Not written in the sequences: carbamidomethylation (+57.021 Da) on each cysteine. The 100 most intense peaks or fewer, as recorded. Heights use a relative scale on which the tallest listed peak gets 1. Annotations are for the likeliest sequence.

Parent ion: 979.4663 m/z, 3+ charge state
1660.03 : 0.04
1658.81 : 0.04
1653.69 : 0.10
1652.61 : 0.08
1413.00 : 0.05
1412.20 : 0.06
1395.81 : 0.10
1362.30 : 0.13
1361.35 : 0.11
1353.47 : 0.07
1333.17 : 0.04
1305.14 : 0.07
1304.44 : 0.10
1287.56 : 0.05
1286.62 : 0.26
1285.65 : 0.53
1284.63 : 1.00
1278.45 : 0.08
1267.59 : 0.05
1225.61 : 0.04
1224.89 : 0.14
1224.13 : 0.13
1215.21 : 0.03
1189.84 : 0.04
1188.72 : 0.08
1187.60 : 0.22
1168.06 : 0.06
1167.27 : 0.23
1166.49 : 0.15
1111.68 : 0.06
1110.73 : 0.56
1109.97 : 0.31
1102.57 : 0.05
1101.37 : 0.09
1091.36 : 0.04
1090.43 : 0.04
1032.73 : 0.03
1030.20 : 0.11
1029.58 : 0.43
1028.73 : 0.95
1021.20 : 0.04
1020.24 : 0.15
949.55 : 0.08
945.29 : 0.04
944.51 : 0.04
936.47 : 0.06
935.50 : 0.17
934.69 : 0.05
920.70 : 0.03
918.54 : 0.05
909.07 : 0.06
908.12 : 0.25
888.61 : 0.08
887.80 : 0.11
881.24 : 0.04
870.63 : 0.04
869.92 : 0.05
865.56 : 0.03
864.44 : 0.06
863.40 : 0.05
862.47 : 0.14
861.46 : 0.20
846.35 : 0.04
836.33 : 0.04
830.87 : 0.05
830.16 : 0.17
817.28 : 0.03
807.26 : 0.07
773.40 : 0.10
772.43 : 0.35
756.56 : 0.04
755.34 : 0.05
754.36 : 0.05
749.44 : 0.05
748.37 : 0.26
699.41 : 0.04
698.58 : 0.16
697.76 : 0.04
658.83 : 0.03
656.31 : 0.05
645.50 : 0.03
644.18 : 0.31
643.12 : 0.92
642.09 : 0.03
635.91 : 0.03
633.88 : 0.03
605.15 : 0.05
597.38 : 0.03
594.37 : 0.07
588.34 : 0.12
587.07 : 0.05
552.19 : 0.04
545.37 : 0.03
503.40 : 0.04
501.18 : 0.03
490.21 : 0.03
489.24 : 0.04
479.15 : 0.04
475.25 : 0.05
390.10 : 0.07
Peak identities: y4 489.24; y5 +V 588.34; y6 +C 748.37; y7 +I 861.46; y10 +PTK 1187.60; y10++ 594.37; y11 +P 1284.63; y11++ 643.12; y14 +FVQ 1658.81; y14++ 830.16; y15++ +D 887.80; y18++ +PGK 1028.73; y19++ +Y 1109.97; y21++ +DI 1224.13; y22++ +C 1304.44; y23++ +N 1361.35; y23+++ 908.12; b5 605.15; b21++ 1224.89; b23++ +GC 1333.17; y6 iso1 749.44; y7 iso1 862.47; y10 iso1 1188.72; y11 iso1 1285.65
Best match: SQNCDIYPGKDFVQPPTKICVGCPR
Estimated confidence: secure, 99%
Could also be: none in contention
Molecular formula: C126H198N36O39S3
Calculated mass: 2935.3779 Da
Share of listed intensity explained: 49%
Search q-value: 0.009
Protein: Kininogen-1 (KNG1, P01042)
Protein positions: 245-269
Precursor neutral mass: 2935.377 Da

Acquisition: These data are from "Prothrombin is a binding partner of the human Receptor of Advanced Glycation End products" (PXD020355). Source organism: Homo sapiens. Conditions of this sample: material: plasma; extract: pull-down eluate, SDS-PAGE gel band, trypsin and chymotrypsin in-gel digest; fraction: gel spot 38. Protease used: chymotrypsin. Mass spectrometer LTQ Orbitrap, fragmentation CID. Fragment m/z values are accurate only to about 0.5.